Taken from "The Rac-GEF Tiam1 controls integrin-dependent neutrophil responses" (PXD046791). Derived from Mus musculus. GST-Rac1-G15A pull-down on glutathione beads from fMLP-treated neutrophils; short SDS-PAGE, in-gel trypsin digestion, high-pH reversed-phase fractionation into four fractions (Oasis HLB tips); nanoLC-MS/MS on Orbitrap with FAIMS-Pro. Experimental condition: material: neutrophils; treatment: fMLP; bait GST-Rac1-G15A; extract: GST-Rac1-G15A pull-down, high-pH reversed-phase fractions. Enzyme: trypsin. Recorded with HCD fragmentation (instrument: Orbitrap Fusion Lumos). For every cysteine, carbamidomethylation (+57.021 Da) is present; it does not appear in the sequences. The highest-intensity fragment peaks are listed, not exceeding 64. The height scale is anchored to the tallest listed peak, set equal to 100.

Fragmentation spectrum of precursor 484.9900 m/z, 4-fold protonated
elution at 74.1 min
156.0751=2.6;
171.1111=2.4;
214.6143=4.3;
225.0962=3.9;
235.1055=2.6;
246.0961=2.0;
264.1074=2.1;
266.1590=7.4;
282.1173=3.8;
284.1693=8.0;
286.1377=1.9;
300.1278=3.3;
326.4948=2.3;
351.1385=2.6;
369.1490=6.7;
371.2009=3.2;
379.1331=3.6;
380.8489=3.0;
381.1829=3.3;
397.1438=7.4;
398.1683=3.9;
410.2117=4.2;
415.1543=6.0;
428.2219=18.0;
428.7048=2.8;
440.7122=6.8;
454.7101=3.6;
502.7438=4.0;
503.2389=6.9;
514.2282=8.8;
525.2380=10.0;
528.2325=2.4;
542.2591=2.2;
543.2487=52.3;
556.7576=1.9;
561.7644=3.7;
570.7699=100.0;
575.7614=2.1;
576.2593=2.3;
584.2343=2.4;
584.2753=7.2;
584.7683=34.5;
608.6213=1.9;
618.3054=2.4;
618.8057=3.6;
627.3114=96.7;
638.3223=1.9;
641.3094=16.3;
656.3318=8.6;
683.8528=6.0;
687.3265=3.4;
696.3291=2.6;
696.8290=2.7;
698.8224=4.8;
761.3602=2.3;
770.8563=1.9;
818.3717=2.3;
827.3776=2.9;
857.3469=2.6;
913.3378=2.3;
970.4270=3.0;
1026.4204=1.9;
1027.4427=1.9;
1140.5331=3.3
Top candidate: LGLDFPNLPYLIDGSHK + a calcium ion in place of two protons (+37.947 Da) (site open) - 90%
Marked peaks:
284.1693  y2 +HK
371.2009  y3 +S
428.2219  y4 +G
214.6143  y4++
543.2487  y5 +D
656.3318  y6 +I
827.3776  y14++
608.6213  y16+++ +GL
171.1111  b2 +LG
584.2343  b5 +LD[+37.9469]F
266.1590  y2-H2O
410.2117  y4-H2O
525.2380  y5-H2O
638.3223  y6-H2O
818.3717  y14-H2O++
264.1074  internal GSH-H2O
282.1173  internal GSH
286.1377  internal IDG
397.1438  internal DGSH